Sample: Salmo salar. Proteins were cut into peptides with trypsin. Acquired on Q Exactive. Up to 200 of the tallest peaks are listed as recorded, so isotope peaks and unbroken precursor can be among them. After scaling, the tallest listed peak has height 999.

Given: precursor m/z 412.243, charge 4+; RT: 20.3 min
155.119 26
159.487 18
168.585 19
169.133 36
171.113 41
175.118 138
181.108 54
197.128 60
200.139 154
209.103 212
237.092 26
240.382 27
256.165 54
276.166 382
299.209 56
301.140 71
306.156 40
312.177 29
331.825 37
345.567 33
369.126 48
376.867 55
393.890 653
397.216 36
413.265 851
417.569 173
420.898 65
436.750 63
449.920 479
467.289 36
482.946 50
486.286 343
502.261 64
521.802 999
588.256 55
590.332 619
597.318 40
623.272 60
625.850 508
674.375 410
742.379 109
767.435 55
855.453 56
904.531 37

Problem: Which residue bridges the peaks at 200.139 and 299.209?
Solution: gap=99.070; residue=valine (V); residue mass=99.068

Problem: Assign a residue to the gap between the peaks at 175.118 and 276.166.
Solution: The gap comes to 101.048. The residue that fits is threonine (T), residue mass 101.048.

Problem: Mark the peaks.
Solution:
175.118,y1 +R
276.166,y2 +T
502.261,y4 +PE
436.750,y7++ +ITR
486.286,y8++ +V
521.802,y9++ +A
590.332,y10++ +H
393.890,y10+++
625.850,y11++ +A
417.569,y11+++
674.375,y12++ +P
449.920,y12+++
482.946,y13+++ +V
200.139,b2 +AK
299.209,b3 +V
742.379,y6-NH3
169.133,int. VP-CO
171.113,int. AV
181.108,int. AH-CO
197.128,int. VP
209.103,int. AH
306.156,int. PAH

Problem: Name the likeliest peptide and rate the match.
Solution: AKVPAHAVITRPETR
Confidence: confident

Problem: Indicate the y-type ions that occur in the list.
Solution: y1, y2, y4, y7, y8, y9, y10, y11, y12 and y13.